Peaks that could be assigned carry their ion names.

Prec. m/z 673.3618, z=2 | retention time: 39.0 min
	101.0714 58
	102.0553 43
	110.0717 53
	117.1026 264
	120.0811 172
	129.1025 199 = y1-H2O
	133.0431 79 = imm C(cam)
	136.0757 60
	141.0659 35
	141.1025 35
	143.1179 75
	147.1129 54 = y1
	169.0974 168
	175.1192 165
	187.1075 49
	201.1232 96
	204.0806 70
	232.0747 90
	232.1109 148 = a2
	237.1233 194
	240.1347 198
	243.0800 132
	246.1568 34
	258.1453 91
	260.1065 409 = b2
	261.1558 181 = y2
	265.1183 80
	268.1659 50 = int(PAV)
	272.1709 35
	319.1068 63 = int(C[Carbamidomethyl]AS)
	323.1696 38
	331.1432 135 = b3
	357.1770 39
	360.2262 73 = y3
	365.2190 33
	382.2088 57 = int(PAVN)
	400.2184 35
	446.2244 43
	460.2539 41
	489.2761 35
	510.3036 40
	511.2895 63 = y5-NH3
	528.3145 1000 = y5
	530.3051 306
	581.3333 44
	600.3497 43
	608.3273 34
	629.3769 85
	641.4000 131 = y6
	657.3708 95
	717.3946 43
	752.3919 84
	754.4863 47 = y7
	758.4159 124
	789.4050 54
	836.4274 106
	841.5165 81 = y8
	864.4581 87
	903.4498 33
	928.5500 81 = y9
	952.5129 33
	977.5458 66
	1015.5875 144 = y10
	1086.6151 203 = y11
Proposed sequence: VC[Carbamidomethyl]ASSSLIPAVNK (prob. 0.99)
Chemical formula: C57H100N16O19S | Explained intensity: 46% | Cleavages seen: 10 of 12 | Source protein: Probable acyl-CoA dehydrogenase fadE25 (FRAAL1982, Q0RPA1) | Taxon: Frankia alni

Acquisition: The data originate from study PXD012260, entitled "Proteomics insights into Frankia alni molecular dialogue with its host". Origin (species): Frankia alni ACN14a. Conditions of this sample: strain: ACN14a. Digestion enzyme: trypsin. Note that the instrument was Q Exactive.